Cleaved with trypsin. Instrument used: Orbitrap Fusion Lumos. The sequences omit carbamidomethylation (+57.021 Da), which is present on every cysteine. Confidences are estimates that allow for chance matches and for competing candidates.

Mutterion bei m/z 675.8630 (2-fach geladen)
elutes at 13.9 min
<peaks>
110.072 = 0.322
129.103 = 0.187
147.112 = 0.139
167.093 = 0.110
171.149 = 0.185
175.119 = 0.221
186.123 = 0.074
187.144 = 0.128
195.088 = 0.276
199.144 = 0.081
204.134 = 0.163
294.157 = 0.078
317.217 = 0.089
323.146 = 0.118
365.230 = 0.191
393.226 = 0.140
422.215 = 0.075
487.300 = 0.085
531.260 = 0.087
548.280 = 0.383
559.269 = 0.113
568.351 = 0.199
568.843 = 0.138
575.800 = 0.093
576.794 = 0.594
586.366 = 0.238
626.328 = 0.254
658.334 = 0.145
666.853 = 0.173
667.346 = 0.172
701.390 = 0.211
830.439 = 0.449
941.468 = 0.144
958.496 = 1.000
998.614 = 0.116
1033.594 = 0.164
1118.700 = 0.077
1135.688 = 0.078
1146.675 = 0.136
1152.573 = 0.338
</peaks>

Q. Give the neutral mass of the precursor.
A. That works out to 1349.711 Da: (m/z − 1.00728) × 2.

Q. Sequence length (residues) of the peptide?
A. It has 12 residues.

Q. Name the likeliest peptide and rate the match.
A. {"VVGHQEDVQALR": "99%"}

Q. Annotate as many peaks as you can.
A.
958.496 y8
576.794 y10(2+)
830.439 y7
548.280 y9(2+)
1152.573 y10
110.072 Imm-H
195.088 GH internal
626.328 y11(2+)
586.366 y5
175.119 y1
701.390 y6
365.230 a4
171.149 a2
666.853 p-H2O(2+)
667.346 p-NH3(2+)
941.468 y8-NH3
393.226 b4
323.146 GHQ internal
167.093 GH-CO internal
487.300 y4
199.144 b2
294.157 VGH internal
422.215 VGHQ internal